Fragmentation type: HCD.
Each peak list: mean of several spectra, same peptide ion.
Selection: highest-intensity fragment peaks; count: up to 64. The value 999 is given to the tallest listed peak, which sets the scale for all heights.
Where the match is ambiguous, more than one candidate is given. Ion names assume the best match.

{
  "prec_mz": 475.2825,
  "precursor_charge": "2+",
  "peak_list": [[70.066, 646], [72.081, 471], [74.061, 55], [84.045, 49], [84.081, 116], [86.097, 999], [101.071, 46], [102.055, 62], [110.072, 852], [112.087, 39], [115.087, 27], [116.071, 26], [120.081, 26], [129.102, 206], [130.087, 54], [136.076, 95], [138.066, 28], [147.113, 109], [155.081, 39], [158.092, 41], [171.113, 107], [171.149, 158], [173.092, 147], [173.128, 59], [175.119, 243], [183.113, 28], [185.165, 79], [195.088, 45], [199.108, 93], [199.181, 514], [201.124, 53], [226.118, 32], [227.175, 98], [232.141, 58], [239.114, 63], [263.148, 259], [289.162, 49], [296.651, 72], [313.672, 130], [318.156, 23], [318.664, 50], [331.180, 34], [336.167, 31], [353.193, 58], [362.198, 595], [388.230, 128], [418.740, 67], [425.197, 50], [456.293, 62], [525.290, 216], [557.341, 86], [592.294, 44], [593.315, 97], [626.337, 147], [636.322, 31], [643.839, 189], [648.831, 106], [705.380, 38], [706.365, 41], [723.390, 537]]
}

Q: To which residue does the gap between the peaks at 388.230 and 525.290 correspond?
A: Gap of 137.060 observed, consistent with residue mass 137.059 for histidine (H).

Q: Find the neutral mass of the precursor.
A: Using (m/z − 1.00728) × 2, the mass is 948.550 Da.

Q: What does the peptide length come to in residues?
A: Length: 8 residues.

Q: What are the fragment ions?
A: 175.12 y1 | 289.16 y2 | 388.23 y3 | 525.29 y4 | 263.15 y4++ | 626.34 y5 | 313.67 y5++ | 723.39 y6 | 362.20 y6++ | 418.74 y7++ | 227.18 b2 | 158.09 y1-NH3 | 705.38 y6-H2O | 706.37 y6-NH3 | 353.19 y6-H2O++ | 199.18 a2 | 171.11 int(PT-CO) | 199.11 int(PT) | 239.11 int(TH) | 318.16 int(PTH-H2O) | 336.17 int(PTH) | 70.07 imm P | 72.08 imm V | 74.06 imm T | 86.10 imm L/I | 110.07 imm H | 112.09 imm R-NH3

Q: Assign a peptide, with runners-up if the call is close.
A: LLPTHVNR, probability 0.99

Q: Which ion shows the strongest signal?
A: The ion imm L/I gives the peak at m/z 86.097; it corresponds to the immonium ion of leucine or isoleucine.

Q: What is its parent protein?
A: Isoaspartyl dipeptidase (iadA, P39377), residues 226 to 233.

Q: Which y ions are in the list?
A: y1, y2, y3, y4, y5, y6 and y7.

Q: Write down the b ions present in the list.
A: b2.